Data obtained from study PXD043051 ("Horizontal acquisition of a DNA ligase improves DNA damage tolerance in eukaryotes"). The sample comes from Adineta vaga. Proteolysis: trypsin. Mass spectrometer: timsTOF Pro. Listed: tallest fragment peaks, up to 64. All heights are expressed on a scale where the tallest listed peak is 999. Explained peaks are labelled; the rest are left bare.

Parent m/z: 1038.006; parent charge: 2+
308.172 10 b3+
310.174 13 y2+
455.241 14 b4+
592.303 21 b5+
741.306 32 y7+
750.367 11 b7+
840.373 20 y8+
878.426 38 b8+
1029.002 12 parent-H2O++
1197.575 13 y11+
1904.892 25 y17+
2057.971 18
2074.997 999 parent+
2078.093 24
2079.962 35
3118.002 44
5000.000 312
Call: GIHFHSAQPLFVSGGDDYK
Confidence: 0.90
Modifications: none; Molecular formula: C95H135N25O28; Bond coverage: 9 of 18; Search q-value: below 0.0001; Stretches of unproven order: G1-I2, S6-A7, P9-F11, S13-D17, Y18-K19